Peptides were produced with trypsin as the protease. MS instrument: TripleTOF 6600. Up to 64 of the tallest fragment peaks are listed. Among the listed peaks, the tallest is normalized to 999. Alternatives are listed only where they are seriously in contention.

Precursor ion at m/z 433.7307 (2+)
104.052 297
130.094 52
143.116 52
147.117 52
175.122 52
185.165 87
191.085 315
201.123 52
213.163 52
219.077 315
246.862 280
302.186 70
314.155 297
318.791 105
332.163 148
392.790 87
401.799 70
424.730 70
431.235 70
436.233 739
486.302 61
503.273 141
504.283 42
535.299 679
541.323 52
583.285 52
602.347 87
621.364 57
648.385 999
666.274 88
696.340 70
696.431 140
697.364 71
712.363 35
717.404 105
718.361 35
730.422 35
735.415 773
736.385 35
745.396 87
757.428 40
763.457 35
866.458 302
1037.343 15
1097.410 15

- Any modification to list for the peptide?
  No, none.

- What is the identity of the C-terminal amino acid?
  Arginine (R)

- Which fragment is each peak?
  104.052 is immonium M | 175.122 is y1 | 191.085 is a2 | 201.123 is internal-SL | 219.077 is b2 | 314.155 is b3-H2O | 332.163 is b3 | 424.730 is precursor-H2O++ | 431.235 is b4 | 436.233 is y3 | 535.299 is y4 | 648.385 is y5 | 717.404 is y6-H2O | 735.415 is y6 | 866.458 is precursor

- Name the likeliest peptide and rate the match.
  MSLVFNR (99%)

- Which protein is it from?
  Inositol-tetrakisphosphate 1-kinase (CEY00_Acc29447, A0A2R6PD44), residues 157 to 163; it is shared, with other genes numbering 1.

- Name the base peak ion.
  The ion y5 accounts for m/z 648.385: the last 5 residues (LVFNR), charge 1+.

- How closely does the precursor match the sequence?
  The calculated m/z comes out at 433.7313, for an error of -1.3 ppm.